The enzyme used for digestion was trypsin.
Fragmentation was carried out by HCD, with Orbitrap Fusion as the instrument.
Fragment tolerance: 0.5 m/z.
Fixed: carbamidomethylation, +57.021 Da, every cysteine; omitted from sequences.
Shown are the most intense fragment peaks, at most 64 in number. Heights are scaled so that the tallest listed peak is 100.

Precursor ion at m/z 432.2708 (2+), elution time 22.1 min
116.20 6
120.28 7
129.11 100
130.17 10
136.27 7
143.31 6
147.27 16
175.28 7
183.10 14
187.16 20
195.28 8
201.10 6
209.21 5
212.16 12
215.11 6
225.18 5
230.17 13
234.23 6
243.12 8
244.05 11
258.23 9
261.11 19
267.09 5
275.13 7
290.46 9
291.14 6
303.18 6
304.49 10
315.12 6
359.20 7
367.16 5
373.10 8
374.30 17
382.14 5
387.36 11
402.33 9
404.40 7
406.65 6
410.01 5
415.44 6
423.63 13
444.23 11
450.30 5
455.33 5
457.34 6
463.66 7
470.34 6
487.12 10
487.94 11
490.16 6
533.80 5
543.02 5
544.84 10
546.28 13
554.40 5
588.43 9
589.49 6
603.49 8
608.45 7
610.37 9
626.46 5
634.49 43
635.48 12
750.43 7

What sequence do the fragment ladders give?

Neutral precursor mass: 862.527 Da, from m/z 432.2708 at charge 2+.

The y ions, taken from the C-terminus, build up from water plus a proton (19.018):
y1 147.27: +128.25 = K/Q
y2 261.11: +113.84 = N
y3 374.30: +113.19 = L/I
y4 487.12: +112.82 = L/I
y5 634.49: +147.37 = F
Beyond the last y ion, up to the whole peptide (MH+): 229.04 = a gap, perhaps D + N, or K/Q + T

We read the b series from the N-terminus, starting from a proton (1.007):
b2 230.17: +229.16 = a gap, perhaps D + N, or K/Q + T
b? 603.49: +373.32 = a gap, not read here
Delta (MH+ - H2O - last b): 242.03 = a gap, perhaps E + L/I, or K/Q + N

Reading, N- to C-terminus: (229.16 Da)FLLN(K/Q) (unresolved stretches are given as masses). L is written for L/I.

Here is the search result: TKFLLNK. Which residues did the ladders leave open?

229.16 = TK (calculated 229.143)
The whole peptide comes to 862.528 Da, against 862.527 measured.

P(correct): 99%
Marked peaks: 120.28 is F immonium, 129.11 is y1-18, 147.27 is y1, 212.16 is b2-18, 230.17 is b2, 243.12 is y2-18, 244.05 is y4^2+ or y2-17, 261.11 is y2, 359.20 is b3-18, 374.30 is y3, 423.63 is prec-18^2+, 470.34 is y4-17, 487.12 is y4, 603.49 is b5, 634.49 is y5, 635.48 is y5 M+1